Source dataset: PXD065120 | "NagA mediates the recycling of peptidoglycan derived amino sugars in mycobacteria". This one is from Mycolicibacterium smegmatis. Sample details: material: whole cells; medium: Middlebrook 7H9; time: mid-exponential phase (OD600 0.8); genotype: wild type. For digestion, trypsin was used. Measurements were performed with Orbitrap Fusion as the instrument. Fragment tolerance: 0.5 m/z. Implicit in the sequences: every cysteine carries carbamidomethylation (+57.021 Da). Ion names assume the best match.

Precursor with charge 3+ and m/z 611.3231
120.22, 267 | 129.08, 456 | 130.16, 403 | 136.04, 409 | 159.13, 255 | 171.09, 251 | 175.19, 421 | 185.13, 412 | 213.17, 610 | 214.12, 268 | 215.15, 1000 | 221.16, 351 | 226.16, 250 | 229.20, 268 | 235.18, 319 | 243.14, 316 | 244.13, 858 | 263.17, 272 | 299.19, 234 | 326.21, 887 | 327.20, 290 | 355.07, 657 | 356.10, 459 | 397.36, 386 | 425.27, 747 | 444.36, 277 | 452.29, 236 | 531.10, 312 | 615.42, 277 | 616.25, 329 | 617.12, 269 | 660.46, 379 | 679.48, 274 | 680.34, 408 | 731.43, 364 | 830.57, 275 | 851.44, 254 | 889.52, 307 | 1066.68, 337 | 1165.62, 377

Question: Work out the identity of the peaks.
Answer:
244.13 → y2+ +PK
452.29 → y4+ +AH
679.48 → y6+ +NL
851.44 → y8+ +GD
1066.68 → y10+ +NT
1165.62 → y11+ +V
243.14 → b2+ +LE
129.08 → y1-H2O+
215.15 → a2+
226.16 → y2-H2O+ or b2-NH3+

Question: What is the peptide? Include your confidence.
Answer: {"LEPDLVVNTGDNLAHPK": "very high, 99%"}

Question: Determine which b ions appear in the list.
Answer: b2.

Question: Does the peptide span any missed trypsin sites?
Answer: None.

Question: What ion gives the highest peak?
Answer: The ion a2+ accounts for m/z 215.15: the first 2 residues (LE), charge 1+, minus CO.

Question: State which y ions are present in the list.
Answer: y2, y4, y6, y8, y10 and y11.